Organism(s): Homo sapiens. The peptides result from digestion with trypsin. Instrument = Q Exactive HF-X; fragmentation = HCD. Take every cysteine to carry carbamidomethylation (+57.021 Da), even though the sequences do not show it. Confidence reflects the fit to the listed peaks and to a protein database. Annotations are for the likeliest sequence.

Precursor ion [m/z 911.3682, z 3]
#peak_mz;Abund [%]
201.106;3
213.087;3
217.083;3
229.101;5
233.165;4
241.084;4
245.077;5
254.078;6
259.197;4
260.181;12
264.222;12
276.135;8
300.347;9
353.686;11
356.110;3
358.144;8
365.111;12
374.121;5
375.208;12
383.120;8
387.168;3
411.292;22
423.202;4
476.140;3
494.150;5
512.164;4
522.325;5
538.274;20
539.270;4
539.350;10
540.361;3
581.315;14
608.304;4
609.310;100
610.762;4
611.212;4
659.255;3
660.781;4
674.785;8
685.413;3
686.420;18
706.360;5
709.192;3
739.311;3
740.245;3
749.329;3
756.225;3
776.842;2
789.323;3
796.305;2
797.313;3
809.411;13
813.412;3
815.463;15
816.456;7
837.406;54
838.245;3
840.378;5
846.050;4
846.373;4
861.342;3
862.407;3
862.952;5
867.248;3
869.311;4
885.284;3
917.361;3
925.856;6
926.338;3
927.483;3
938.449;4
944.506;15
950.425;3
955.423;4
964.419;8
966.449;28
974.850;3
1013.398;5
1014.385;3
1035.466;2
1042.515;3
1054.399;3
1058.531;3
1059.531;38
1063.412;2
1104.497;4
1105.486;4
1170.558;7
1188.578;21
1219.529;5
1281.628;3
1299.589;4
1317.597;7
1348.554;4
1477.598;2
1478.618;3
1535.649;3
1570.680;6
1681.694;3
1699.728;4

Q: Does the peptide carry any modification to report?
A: Yes, report a heavy SILAC label on R1, phosphorylation on S9, phosphorylation on S10 and a SILAC label on K21.

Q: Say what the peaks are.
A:
m/z 201.106: int(PM-CO)
m/z 213.087: int(PD)
m/z 217.083: int(DE-CO)
m/z 229.101: int(PM)
m/z 245.077: int(DE)
m/z 260.181: b(2)
m/z 264.222: y(2)
m/z 276.135: int(FQ)
m/z 353.686: b(6)²⁺
m/z 356.110: int(DEE-H2O)
m/z 358.144: int(PME)
m/z 374.121: int(DEE)
m/z 375.208: b(3)
m/z 411.292: y(3)
m/z 423.202: int(FQF)
m/z 522.325: y(4)-NH3
m/z 538.274: b(4)
m/z 539.350: y(4)
m/z 581.315: a(5)
m/z 609.310: b(5)
m/z 659.255: b(11)-H3PO4²⁺
m/z 686.420: y(5)
m/z 706.360: b(6)
m/z 809.411: a(7)
m/z 815.463: y(6)
m/z 837.406: b(7)
m/z 927.483: y(7)-NH3
m/z 938.449: a(8)
m/z 944.506: y(7)
m/z 966.449: b(8)
m/z 974.850: b(16)-H3PO4²⁺
m/z 1013.398: y(16)-H3PO4²⁺
m/z 1035.466: b(9)-H3PO4
m/z 1042.515: y(8)-NH3
m/z 1059.531: y(8)
m/z 1170.558: y(9)-H2O
m/z 1188.578: y(9)

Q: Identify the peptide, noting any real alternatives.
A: R[Label:13C(6)]PDYAPMES[Phospho]S[Phospho]DEEDEEFQFIK[Label:2H(4)]
Conf.: very strong

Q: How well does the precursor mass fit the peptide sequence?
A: Computed m/z 911.3634, giving +5.3 ppm error.

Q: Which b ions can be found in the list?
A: b2, b3, b4, b5, b6, b7 and b8.

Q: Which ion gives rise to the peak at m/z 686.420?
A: It is y(5) at m/z 686.420: the last 5 residues (FQFIK), charge 1+.

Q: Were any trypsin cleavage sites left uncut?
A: The peptide contains none.